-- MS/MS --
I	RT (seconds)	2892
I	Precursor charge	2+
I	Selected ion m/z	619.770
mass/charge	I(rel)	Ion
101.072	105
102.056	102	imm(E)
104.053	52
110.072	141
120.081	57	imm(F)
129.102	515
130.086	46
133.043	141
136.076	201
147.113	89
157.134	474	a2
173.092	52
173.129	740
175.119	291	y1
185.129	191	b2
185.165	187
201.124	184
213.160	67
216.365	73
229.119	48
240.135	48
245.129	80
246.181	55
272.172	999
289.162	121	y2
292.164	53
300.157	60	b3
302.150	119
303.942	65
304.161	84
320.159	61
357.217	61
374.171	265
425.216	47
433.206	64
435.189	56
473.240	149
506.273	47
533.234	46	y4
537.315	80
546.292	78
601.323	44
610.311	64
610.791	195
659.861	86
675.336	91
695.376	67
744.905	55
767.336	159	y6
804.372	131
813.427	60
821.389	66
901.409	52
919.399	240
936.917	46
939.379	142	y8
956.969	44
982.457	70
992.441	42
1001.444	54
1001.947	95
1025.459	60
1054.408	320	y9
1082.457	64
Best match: ALDGDFSEDNR (99%)
Mods: none; Formula: C50H75N15O22; Share of listed intensity explained: 23%; Cleavages seen: 6 of 10; From protein: Talin-2 (Tln2, Q71LX4); Residues: 1548-1558; Taxon: Mus musculus; Residues whose order the peaks leave open: A1-L2, G4-D5, F6-S7, E8-D9

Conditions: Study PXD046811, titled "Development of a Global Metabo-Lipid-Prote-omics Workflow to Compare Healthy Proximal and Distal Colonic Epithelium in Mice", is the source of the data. Source organism: Mus musculus. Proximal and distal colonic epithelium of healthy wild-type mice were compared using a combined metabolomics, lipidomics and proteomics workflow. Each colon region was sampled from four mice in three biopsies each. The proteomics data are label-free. The sample: genotype: wild type; health: healthy. Digestion protease: trypsin. Note that the data were acquired on Q Exactive HF-X with HCD fragmentation.